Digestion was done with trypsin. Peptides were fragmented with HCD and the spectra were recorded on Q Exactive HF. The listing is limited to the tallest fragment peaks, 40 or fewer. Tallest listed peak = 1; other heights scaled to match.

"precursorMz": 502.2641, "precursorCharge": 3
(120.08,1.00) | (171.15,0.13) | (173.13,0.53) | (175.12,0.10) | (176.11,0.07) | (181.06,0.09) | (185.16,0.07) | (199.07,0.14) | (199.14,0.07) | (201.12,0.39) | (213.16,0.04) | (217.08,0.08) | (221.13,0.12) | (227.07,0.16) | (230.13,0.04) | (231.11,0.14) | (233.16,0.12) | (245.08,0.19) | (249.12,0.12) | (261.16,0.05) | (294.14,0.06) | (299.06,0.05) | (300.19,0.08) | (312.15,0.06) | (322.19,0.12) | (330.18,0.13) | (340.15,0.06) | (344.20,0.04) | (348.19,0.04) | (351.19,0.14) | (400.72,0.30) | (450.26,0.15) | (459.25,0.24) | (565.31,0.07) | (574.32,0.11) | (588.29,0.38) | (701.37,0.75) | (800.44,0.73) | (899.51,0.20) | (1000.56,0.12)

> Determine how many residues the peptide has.
Length: 12 residues.

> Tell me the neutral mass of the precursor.
1503.770 Da, found by subtracting 1.00728 from the m/z and multiplying the difference by 3.

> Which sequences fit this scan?
EDLFTVVLEHFR
Reliability: 0.99
Close rivals: n/a

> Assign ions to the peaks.
imm. F 120.08
internal-VV-28 171.15
internal-TV-28 173.13
y1 175.12
internal-VL-28 185.16
internal-VV 199.14
internal-TV 201.12
internal-VL 213.16
a2 217.08
internal-FT-28 221.13
b2-18 227.07
y3^2+ 230.13
internal-FT-18 231.11
internal-LF-28 233.16
b2 245.08
internal-FT 249.12
internal-LF 261.16
internal-TVV 300.19
y2 322.19
internal-FTV-18 330.18
b3-18 340.15
internal-FTV 348.19
y5^2+ 351.19
y6^2+ 400.72
y7^2+ 450.26
y3 459.25
y9-18^2+ 565.31
y9^2+ 574.32
y4 588.29
y5 701.37
y6 800.44
y7 899.51
y8 1000.56